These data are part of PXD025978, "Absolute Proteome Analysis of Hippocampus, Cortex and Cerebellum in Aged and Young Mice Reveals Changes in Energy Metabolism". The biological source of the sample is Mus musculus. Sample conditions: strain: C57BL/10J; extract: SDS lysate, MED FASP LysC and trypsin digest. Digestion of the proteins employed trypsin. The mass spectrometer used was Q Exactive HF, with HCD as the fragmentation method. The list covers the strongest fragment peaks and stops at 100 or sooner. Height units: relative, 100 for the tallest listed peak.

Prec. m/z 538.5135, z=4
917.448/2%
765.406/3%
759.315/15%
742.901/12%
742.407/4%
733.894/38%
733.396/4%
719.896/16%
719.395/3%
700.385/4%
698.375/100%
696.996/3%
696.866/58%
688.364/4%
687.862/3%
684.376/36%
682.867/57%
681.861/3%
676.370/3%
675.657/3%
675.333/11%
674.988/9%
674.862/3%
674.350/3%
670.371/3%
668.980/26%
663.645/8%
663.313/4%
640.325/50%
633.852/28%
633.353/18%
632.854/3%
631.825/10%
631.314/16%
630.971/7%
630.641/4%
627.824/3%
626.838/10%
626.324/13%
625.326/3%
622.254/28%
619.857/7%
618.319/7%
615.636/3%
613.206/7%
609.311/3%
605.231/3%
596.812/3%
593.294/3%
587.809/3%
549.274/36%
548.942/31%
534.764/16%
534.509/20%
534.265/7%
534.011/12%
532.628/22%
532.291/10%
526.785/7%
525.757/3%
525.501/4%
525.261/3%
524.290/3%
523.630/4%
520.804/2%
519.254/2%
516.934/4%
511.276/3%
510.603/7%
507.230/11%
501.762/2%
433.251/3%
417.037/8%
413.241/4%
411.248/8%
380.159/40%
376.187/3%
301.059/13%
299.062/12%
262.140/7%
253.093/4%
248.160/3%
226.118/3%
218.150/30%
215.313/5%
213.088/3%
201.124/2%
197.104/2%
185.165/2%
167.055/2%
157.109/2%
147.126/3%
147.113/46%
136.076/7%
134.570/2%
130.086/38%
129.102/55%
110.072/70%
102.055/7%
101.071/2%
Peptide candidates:
* RYLSAQRESTSIHDMNDK (confident)
Modified residues: none | Matched intensity: 49% | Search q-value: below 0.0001 | Protein: Liprin-alpha-2 (Ppfia2, Q8BSS9) | Location: 346-363 | Neutral mass: 2150.025 Da | Order taken from the database: R1-L3, S4-Q6, R7-T10
Fragment ions: Q immonium at 101.071, E immonium at 102.055, H immonium at 110.072, y1-H2O at 129.102, y1-NH3 at 130.086, Y immonium at 136.076, y1 at 147.113, y2 at 262.140, y3 at 376.187, y6^2 at 380.159, b3 at 433.251, y4 at 507.230, b13^3 at 510.603, parent-H2O^4 at 534.011, parent-NH3^4 at 534.265, b14^3 at 548.942, b14^3 13C at 549.274, b10-H2O^2 at 587.809, b10^2 at 596.812, y5-NH3 at 605.231, y5 at 622.254, b16^3 at 630.641, b16^3 13C at 630.971, b11-H2O^2 at 631.314, b11-NH3^2 at 631.825, b11^2 at 640.325, b17^3 at 668.980, b12-H2O^2 at 687.862, b12-NH3^2 at 688.364, b12^2 at 696.866, b6 at 719.395, y6 at 759.315, b13^2 at 765.406